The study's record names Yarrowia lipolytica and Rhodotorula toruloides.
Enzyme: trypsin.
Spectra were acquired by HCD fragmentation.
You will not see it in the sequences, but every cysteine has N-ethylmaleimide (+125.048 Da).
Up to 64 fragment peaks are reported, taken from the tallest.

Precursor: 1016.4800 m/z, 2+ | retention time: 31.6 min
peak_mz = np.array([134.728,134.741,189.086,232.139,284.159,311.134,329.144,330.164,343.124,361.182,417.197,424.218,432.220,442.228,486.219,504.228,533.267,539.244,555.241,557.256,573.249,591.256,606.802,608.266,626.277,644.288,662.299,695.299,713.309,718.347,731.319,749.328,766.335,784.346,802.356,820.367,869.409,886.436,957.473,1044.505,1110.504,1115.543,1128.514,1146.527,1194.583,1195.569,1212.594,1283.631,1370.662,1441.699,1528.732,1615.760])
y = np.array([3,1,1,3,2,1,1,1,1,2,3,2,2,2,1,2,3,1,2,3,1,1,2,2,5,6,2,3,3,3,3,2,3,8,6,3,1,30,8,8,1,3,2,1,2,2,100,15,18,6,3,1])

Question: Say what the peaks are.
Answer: {"y2": 232.139, "y3": 361.182, "y4": 432.220, "y5": 533.267, "y7": 718.347, "y9": 886.436, "y10": 957.473, "y11": 1044.505, "y12": 1115.543, "y13": 1212.594, "y13++": 606.802, "y14": 1283.631, "y15": 1370.662, "y16": 1441.699, "y17": 1528.732, "y18": 1615.760, "b2": 189.086, "b4": 417.197, "b5": 504.228, "b6": 591.256, "b7": 662.299, "b8": 749.328, "b9": 820.367, "b13": 1146.527, "y9-NH3": 869.409, "y13-H2O": 1194.583, "y13-NH3": 1195.569, "b3-H2O": 284.159, "b5-H2O": 486.219, "b6-H2O": 573.249, "b7-H2O": 644.288, "b8-H2O": 731.319, "b9-H2O": 802.356, "b13-H2O": 1128.514, "int(TLD)": 330.164, "int(PASAP)": 424.218}

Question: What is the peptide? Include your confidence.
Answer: STLDSSASAPASAPAGQTAEGR
P(correct): 0.99

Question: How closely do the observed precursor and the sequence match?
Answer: m/z (calc) = 1016.4825; error = -2.5 ppm.

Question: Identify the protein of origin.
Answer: Uncharacterized protein (AAT19DRAFT_10311, A0A2T0A0F2, Rhodotorula toruloides), residues 158 to 179; the same sequence is also encoded elsewhere (other genes: 1).